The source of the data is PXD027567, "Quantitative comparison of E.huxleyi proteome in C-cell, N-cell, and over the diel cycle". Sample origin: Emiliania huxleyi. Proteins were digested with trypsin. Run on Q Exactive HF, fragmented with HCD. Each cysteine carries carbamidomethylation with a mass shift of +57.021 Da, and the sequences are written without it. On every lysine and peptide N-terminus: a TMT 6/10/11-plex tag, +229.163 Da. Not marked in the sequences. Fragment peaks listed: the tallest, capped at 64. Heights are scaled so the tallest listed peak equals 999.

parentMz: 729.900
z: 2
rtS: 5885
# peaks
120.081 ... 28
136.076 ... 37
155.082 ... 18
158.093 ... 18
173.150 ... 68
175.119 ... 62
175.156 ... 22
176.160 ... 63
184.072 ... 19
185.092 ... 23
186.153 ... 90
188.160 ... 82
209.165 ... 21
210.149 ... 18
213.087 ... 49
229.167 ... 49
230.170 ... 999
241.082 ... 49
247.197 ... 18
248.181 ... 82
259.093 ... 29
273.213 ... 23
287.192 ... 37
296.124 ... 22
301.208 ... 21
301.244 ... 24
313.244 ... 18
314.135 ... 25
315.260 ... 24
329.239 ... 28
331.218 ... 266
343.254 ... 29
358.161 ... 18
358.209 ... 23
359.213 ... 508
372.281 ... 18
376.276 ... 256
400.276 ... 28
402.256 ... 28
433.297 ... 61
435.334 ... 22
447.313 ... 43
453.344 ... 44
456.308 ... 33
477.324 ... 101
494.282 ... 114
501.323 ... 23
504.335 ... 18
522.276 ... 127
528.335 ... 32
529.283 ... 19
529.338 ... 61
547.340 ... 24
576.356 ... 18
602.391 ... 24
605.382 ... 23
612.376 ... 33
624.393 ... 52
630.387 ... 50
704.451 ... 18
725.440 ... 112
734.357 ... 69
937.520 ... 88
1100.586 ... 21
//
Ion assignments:
m/z 376.276: y1+
m/z 477.324: y2+
m/z 624.393: y3+
m/z 725.440: y4+
m/z 937.520: y6+
m/z 1100.586: y7+
m/z 359.213: b1+
m/z 522.276: b2+
m/z 734.357: b4+
m/z 331.218: a1+
m/z 494.282: a2+
m/z 296.124: internal PDT-H2O
m/z 314.135: internal PDT
m/z 120.081: imm(F)
m/z 136.076: imm(Y)
m/z 230.170: intact tag
Shortlist: {"EYPDTFTK": "99%"}
Modified residues: only the fixed ones | Explained intensity: 63% | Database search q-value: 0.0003 | Order not fixed by the main ion series: P3-D4